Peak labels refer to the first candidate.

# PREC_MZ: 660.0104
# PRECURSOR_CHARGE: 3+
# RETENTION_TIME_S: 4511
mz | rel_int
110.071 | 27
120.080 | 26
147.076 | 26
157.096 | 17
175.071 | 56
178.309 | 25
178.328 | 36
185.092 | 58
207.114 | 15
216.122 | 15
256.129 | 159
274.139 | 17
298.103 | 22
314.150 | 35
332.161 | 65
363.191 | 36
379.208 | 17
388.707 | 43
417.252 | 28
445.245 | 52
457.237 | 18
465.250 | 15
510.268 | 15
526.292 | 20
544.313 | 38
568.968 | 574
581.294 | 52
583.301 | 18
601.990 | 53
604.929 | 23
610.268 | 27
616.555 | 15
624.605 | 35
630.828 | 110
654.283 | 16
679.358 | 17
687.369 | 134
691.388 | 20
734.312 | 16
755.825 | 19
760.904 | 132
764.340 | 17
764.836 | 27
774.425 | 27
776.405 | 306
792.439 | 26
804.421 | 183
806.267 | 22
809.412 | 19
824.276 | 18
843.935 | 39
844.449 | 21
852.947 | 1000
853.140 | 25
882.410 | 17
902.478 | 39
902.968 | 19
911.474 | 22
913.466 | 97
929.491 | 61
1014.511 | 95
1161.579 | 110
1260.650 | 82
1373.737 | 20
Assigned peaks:
852.947: y15²⁺
568.968: y15³⁺
776.405: y7
804.421: y14²⁺
256.129: b3-H2O
687.369: y12²⁺
760.904: y13²⁺
1161.579: y10
630.828: y11²⁺
913.466: y8
1014.511: y9
1260.650: y11
332.161: int(PSF)
185.092: int(PS)
175.071: b2
601.990: y16³⁺
581.294: y10²⁺
445.245: int(PSFI)
388.707: y7²⁺
902.478: y16²⁺
843.935: y15-H2O²⁺
544.313: int(PSFIV)
314.150: int(PSF-H2O)
110.071: imm H
120.080: imm F
147.076: a2
1373.737: y12
457.237: y8²⁺
157.096: int(PS-CO)
679.358: y6
274.139: b3
First choice: SSVPSFIVFTHPSGNFVR
Certainty: 99%
Formula: C92H136N24O25 | Monoisotopic mass: 1977.0108 Da | Error: -0.7 ppm | Residues whose order the peaks leave open: S13-R18

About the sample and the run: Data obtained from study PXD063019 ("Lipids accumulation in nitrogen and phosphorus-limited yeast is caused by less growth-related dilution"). Species listed for the study: Yarrowia lipolytica and Rhodotorula toruloides. Conditions of this sample: strain: IFO0880; material: cells; method: label-free data-dependent acquisition, Orbitrap Fusion Lumos. The protease used was trypsin. Ion dissociation was performed by HCD.